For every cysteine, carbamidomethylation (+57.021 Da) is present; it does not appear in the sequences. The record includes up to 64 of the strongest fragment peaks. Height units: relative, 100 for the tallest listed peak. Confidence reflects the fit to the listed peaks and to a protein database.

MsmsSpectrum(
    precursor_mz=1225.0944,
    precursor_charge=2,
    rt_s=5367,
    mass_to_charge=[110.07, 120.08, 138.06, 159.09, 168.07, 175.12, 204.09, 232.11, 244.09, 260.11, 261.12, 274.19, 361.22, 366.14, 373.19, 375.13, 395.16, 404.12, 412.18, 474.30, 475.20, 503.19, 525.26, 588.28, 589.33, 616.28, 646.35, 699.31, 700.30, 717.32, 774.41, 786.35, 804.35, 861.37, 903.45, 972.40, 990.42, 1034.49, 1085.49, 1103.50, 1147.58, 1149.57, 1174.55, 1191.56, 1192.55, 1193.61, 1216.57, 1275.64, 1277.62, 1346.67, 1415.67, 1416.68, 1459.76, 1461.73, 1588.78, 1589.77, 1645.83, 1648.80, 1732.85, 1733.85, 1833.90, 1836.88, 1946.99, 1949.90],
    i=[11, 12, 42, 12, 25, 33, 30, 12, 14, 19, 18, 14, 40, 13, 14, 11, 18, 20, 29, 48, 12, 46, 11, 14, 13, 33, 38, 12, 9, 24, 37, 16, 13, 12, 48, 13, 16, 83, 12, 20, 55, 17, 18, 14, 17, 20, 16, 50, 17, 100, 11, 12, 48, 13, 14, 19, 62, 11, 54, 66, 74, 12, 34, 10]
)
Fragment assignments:
y1 175.12
int. CV-CO 232.11
b3 244.09
int. CV 260.11
y2 274.19
y3 361.22
int. CVL 373.19
int. DCV 375.13
b4 404.12
y4 474.30
a5 475.20
b5 503.19
a6 588.28
y5 589.33
b6 616.28
y6 646.35
b7-H2O 699.31
b7 717.32
y7 774.41
b8-H2O 786.35
b8 804.35
b9 861.37
y8 903.45
b10-H2O 972.40
b10 990.42
y9 1034.49
b11-H2O 1085.49
b11 1103.50
y10 1147.58
b12 1174.55
p-NH3^2+ 1216.57
y11 1275.64
y12 1346.67
b14 1415.67
b14 iso1 1416.68
y13 1459.76
y14 1588.78
y15 1645.83
y16 1732.85
y16 iso1 1733.85
y17 1833.90
y18 1946.99
What it could be:
#1 GADCVLTSGEIAQIMEQGDLSVR - firm, 99%
PTMs: only the fixed ones
Calculated mass: 2448.1625 Da
Precursor mass error: +4.8 ppm
Bonds covered: 20 of 22

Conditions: Sample: Homo sapiens. Sample details: extract: whole proteome; method: triplex SILAC (light/medium/heavy), basic reversed-phase fractionation, Q Exactive; silac mix: light DMSO, medium lenalidomide 1 uM, heavy lenalidomide 10 uM; fraction: 06. For digestion, trypsin was used. Fragmentation by HCD.